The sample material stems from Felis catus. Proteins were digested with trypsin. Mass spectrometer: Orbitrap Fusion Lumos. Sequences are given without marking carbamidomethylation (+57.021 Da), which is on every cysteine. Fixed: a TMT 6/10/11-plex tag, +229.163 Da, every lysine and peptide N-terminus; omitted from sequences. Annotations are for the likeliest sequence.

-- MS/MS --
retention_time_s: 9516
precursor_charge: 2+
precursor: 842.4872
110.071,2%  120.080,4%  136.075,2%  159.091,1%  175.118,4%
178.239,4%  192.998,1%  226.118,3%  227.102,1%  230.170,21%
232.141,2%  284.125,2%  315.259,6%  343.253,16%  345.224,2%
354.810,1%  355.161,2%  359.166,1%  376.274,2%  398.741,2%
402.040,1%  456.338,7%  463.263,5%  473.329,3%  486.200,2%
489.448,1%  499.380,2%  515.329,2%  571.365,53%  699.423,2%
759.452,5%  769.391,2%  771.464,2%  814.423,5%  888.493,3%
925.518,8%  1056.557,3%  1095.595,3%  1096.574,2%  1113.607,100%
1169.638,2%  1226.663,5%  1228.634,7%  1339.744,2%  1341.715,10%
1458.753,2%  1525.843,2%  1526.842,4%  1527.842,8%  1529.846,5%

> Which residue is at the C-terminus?
Arginine, symbol R.

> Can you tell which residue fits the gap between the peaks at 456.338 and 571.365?
For a gap of 115.027, the match is aspartate (D), with residue mass 115.027.

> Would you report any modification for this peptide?
No.

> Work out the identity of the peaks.
175.118 y1, 226.118 internal PQ, 230.170 tag ion, 232.141 y2, 315.259 a1, 343.253 b1, 345.224 y3, 355.161 internal PQE, 456.338 b2, 486.200 internal PQEM, 515.329 y5, 571.365 b3, 759.452 y7, 888.493 y8, 925.518 b6, 1056.557 b7, 1095.595 y10-H2O, 1096.574 y10-NH3, 1113.607 y10, 1169.638 b8, 1226.663 b9, 1228.634 y11, 1339.744 b10, 1341.715 y12

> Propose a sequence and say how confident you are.
  LLDPQEMLGLLGR, probability 99%

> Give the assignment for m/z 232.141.
m/z 232.141, ion y2, the last 2 residues (GR), charge 1+.

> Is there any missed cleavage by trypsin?
Zero missed sites.

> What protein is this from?
NADPH:adrenodoxin oxidoreductase, mitochondrial (FDXR, A0ABI8AL56), residues 502 to 514.

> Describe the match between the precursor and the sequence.
theoretical_mz=842.4869; error=+0.4 ppm.